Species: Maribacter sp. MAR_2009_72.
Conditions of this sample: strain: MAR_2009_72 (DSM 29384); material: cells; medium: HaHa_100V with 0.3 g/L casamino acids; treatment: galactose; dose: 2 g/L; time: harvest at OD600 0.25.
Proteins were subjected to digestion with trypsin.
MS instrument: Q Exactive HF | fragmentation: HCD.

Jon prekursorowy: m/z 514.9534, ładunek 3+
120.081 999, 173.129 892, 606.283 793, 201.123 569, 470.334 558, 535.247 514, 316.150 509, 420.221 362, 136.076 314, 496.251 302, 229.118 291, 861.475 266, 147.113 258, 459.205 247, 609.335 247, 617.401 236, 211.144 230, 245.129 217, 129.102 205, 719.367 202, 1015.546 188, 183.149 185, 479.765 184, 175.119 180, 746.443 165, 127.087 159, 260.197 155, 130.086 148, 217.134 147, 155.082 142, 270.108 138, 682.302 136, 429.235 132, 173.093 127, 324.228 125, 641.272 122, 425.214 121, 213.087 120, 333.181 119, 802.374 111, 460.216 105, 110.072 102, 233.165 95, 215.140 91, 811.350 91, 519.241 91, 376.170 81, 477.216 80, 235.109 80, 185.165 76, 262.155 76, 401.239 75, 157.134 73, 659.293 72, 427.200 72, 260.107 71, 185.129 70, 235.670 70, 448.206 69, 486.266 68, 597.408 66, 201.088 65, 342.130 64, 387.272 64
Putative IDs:
1. SIDLVGPDEFPLLK 0.99
Formula: C72H115N15O22 | Backbone bonds with an ion: 11 of 13 | Neutral mass: 1541.838 Da | Stretches of unproven order: S1-I2, P11-L12
Interpreted peaks:
120.081,imm F
127.087,int(GP-CO)
129.102,y1-H2O
130.086,y1-NH3
147.113,y1
155.082,int(GP)
173.129,a2
183.149,int(PL-CO)
201.123,b2
211.144,int(PL)
213.087,int(PD)
217.134,int(FP-CO)
229.118,int(ID)
235.670,y4++
245.129,int(FP)
260.197,y2
270.108,int(GPD)
316.150,b3
324.228,int(PLL)
342.130,int(PDE)
401.239,a4
429.235,b4
470.334,y4
479.765,y8++
617.401,y5
746.443,y6
861.475,y7
1015.546,y9
Probably mixed in: EAPFMTFLADSTGR (3+), giving y1 175.119, b2 201.088, y4 420.221, y5 535.247, y6 606.283, y7 719.367